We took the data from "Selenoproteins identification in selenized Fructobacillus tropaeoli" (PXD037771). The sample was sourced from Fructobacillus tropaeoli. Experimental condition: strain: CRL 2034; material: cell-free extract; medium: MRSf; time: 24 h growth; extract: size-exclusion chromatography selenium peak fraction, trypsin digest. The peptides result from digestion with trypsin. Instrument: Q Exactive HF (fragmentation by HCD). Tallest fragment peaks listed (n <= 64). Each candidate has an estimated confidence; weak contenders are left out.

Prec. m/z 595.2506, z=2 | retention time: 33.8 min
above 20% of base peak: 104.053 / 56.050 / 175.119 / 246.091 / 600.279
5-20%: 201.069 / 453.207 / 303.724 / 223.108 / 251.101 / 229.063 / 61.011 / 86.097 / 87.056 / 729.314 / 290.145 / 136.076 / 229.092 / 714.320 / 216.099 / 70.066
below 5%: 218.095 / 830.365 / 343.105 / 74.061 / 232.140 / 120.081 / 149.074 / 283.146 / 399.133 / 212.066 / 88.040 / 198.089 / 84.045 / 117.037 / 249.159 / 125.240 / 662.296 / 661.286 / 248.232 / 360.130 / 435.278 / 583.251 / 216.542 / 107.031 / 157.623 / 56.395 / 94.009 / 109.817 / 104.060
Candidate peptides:
* MNNTEFYDR: 0.99
PTMs: none; Elemental formula: C50H72N14O18S; Precursor mass error: -0.3 ppm; Matched intensity: 61%; Neutral mass: 1188.487 Da; Order not fixed by the main ion series: M1-N2
Annotation: y1 at 175.119; y2 at 290.145; y3 at 453.207; y4 at 600.279; y5 at 729.314; y6 at 830.365; b2 at 246.091; b3 at 360.130; y4-NH3 at 583.251; b2-NH3 at 229.063; b3-NH3 at 343.105; a2 at 218.095; internal-NT-H2O at 198.089; internal-NT at 216.099; internal-NN at 229.092; Imm-T at 74.061; Imm-E-H2O at 84.045; Imm-N at 87.056; Imm-D at 88.040; Imm-M at 104.053; Imm-F at 120.081; Imm-Y at 136.076